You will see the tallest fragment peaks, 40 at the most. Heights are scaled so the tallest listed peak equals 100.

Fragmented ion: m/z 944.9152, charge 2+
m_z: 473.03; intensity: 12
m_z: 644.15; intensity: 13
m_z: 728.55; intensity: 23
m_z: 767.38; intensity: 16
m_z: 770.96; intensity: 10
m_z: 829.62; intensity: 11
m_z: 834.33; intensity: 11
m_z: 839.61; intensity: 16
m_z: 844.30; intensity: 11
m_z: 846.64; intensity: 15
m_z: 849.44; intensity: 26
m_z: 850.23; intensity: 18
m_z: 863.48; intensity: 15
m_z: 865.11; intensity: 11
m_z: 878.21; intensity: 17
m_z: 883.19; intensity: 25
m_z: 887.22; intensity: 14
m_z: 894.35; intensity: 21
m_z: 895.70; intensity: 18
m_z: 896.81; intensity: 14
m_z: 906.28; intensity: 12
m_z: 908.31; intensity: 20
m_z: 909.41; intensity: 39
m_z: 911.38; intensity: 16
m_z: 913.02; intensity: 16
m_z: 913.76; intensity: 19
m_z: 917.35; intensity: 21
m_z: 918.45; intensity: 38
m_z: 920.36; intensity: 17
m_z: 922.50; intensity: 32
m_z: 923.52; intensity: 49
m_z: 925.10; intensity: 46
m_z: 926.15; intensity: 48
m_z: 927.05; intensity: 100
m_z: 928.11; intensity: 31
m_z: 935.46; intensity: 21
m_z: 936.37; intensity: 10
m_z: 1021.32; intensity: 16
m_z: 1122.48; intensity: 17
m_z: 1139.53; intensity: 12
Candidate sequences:
- DPIDYYTTANDNLDMK	0.90
PTMs: none; Elemental formula: C81H121N19O31S; Mass error: -2.0 ppm; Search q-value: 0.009; Order not fixed by the main ion series: D1-Y6, N10-K16
Assigned peaks: 849.44 is y7 | 920.36 is y8 | 1021.32 is y9 | 1122.48 is y10 | 767.38 is b6

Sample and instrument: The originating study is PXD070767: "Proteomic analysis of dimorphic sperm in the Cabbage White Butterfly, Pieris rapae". The sample was prepared from Pieris rapae rapae. Conditions of this sample: health: wild-caught adult male. Proteolysis: trypsin. Instrument and fragmentation method: Orbitrap Fusion Lumos, CID. Fragments were measured at unit resolution, so match them within 0.5 m/z.